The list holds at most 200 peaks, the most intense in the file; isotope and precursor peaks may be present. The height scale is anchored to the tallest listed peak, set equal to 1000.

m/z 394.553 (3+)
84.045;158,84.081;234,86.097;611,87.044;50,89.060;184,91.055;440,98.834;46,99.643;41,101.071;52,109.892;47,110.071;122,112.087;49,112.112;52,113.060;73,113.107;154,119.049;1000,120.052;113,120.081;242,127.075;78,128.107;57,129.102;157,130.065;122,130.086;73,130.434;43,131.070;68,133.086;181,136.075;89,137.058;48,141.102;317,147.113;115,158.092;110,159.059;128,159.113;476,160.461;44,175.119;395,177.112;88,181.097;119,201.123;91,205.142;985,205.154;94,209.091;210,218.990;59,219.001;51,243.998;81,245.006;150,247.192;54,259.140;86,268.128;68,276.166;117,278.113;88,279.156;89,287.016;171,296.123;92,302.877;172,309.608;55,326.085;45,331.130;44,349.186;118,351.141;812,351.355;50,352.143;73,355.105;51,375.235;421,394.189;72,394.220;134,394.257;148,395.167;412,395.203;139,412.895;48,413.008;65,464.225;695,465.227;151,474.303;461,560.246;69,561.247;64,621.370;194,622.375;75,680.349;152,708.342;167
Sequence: RGDLPFVVTR and a sodium ion in place of a proton (+21.982 Da), position not fixed by the fragments (90%)
Protein: Myosin-9 (Myh9, Q8VDD5)
What each peak is: 86.097 = L/I immonium; 112.087 = R-17 immonium; 120.081 = F immonium; 158.092 = y(1)-17; 175.119 = y(1); 259.140 = y(2)-17; 276.166 = y(2); 351.141 = b(3); 352.143 = b(3) isotope; 375.235 = y(3); 464.225 = b(4); 465.227 = b(4) isotope; 474.303 = y(4); 621.370 = y(5); 622.375 = y(5) isotope; 680.349 = a(6); 708.342 = b(6)

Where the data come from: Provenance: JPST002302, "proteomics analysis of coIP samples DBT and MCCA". The sample derives from Mus musculus. Proteins were digested with trypsin. The measurements used Q Exactive as the mass spectrometer and HCD for fragmentation.